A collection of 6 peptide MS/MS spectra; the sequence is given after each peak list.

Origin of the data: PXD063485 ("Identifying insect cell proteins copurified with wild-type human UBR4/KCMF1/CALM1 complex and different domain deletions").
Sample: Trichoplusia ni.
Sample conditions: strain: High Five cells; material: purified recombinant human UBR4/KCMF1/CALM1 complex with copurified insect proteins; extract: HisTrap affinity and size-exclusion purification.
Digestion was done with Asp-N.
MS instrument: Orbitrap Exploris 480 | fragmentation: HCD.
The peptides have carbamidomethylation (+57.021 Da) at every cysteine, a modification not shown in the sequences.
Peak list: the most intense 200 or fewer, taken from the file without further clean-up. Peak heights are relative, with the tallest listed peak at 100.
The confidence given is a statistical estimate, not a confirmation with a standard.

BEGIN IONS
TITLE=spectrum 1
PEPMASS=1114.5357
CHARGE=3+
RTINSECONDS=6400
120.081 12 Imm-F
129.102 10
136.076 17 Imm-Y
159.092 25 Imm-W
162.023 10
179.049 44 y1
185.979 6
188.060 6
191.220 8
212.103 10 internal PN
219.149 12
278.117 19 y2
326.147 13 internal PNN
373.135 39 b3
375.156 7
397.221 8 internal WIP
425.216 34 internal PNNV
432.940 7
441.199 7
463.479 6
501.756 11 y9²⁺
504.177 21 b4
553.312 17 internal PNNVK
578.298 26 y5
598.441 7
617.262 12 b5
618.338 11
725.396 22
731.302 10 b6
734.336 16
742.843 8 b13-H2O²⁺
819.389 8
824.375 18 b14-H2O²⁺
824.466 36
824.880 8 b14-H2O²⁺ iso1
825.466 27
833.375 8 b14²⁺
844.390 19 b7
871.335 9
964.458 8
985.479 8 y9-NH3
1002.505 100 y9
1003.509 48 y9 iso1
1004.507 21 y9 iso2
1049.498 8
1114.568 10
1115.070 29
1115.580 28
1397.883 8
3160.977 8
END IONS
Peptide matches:
1) DEQMLNIQNKNSSYFVEWIPNNVKTAVC (high, 90%)
Matched intensity: 64%
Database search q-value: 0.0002

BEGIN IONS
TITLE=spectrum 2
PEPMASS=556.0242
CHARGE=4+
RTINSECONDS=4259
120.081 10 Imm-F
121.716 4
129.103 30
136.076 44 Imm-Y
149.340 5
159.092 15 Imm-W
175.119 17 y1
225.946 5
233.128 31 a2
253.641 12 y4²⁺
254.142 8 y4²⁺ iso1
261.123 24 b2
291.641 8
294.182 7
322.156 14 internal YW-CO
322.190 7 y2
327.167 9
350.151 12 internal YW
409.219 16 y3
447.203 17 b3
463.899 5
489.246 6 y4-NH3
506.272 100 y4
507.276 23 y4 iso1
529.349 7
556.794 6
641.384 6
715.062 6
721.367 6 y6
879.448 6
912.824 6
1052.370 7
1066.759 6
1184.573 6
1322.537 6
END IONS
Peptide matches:
1) PYWYYDKKDLQNTPSFR (high, 90%)
Matched intensity: 73%
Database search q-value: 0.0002
Source protein: Cyclin-K (LOC113500279, A0A7E5W9C4)

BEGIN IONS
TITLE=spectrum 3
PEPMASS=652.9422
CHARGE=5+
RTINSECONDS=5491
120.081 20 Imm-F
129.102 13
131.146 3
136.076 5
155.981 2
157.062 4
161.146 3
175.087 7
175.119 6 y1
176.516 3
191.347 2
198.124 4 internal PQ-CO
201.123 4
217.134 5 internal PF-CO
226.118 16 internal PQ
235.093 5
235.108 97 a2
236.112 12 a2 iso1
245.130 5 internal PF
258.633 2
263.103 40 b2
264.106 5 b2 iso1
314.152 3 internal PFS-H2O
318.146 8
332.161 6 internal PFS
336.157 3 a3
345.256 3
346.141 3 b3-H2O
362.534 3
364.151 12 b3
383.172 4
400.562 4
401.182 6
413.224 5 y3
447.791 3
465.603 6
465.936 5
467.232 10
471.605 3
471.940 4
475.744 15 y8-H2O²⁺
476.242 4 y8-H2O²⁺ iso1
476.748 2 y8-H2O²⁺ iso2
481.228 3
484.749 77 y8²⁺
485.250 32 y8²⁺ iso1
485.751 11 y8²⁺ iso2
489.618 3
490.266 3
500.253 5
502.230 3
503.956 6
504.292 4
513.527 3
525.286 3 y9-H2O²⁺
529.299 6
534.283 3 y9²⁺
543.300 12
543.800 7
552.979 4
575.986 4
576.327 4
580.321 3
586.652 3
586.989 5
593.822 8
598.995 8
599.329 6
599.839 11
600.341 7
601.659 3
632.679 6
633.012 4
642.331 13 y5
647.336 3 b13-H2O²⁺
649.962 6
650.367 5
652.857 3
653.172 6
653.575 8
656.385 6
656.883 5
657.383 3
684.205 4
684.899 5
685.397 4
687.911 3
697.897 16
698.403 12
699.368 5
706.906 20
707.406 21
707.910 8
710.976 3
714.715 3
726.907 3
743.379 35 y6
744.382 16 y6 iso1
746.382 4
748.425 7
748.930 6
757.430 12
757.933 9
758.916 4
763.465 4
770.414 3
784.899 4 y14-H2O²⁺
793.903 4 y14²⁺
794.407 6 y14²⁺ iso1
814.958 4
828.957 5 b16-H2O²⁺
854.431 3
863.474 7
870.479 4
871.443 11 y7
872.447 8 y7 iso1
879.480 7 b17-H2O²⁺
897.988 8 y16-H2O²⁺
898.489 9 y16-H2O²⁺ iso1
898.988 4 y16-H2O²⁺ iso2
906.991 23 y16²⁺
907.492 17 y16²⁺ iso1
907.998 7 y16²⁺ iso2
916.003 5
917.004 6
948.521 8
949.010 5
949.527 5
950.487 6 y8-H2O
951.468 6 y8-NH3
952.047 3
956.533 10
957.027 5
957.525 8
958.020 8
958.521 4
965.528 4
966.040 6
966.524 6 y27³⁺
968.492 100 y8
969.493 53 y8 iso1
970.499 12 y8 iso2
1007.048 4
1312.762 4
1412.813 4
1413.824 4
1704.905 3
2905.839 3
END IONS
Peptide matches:
1) DFTPGSTPRALPAHLLTPFSSVPQTTQTHR (high, 90%)
Matched intensity: 57%
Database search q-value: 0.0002
Source protein: Kinesin-like protein (LOC113498683, A0A7E5W254)

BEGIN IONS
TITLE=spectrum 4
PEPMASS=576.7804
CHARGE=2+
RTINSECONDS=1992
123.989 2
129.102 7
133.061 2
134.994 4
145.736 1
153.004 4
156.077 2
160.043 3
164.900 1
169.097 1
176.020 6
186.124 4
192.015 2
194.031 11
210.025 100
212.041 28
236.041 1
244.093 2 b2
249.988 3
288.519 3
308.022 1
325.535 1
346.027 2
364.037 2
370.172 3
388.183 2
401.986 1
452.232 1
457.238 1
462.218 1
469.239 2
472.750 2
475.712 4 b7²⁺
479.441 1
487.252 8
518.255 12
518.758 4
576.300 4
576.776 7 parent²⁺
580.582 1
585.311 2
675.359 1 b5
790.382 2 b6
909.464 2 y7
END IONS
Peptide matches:
1) DQFRKDCIA (high, 90%)
Matched intensity: 7%
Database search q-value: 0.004
Source protein: Biorientation of chromosomes in cell division protein 1-like 1 isoform X1 (LOC113494958, A0A7E5VM79)

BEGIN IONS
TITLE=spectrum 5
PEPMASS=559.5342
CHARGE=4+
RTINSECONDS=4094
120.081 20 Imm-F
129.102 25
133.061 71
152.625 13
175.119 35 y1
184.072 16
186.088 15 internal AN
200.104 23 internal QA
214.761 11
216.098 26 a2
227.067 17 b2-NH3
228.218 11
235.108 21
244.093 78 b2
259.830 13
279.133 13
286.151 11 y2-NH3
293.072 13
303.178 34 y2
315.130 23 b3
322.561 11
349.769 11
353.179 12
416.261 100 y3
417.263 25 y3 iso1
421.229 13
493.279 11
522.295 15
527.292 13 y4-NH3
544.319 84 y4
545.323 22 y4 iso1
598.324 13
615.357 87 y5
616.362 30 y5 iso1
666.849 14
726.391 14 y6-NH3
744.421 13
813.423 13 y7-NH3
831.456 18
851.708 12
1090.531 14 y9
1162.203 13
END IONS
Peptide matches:
1) DQANEFKAKIMESQAQLQR (high, 90%)
Matched intensity: 65%
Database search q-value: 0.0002
Source protein: Dynactin subunit 1 (LOC113492373, A0A7E5VBP3)

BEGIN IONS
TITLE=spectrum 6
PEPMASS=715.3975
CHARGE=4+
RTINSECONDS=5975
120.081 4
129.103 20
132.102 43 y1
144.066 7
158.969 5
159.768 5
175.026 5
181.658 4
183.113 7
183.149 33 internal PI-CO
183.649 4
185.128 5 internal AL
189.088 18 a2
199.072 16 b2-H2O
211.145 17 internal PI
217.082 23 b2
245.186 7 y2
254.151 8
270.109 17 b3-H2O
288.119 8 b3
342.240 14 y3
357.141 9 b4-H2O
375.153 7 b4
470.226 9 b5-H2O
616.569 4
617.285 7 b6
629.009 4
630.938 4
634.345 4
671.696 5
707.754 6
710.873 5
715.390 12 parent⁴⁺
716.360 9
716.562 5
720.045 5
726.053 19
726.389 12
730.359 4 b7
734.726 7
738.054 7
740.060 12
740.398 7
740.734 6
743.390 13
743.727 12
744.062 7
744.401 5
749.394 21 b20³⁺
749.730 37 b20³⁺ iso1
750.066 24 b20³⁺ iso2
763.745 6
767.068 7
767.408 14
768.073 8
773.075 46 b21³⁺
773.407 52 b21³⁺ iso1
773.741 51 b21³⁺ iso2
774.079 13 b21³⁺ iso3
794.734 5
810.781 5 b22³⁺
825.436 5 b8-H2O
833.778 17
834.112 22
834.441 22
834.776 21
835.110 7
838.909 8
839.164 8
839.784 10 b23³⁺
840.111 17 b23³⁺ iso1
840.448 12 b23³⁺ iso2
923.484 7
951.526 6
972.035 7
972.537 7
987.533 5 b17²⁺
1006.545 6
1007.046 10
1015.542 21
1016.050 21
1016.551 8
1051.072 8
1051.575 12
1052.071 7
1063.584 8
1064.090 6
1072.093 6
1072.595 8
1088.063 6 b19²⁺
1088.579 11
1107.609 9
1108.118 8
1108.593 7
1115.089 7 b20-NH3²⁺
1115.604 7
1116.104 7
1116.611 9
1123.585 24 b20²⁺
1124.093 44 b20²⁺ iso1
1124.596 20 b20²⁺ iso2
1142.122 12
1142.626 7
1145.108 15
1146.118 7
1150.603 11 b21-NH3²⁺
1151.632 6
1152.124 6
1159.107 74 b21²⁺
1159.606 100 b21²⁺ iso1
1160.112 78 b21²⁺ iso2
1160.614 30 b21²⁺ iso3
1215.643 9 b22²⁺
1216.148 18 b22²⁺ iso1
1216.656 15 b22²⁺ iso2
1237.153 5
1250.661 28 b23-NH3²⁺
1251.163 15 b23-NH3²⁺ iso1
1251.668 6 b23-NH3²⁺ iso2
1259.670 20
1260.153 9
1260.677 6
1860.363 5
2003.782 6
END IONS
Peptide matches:
1) DTASLELLKEYKTERPVNSAALSPIL (very high, 99%)
Matched intensity: 60%
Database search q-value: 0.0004
Source protein: Eukaryotic translation initiation factor 3 subunit I (LOC113494477, A0A7E5VK21)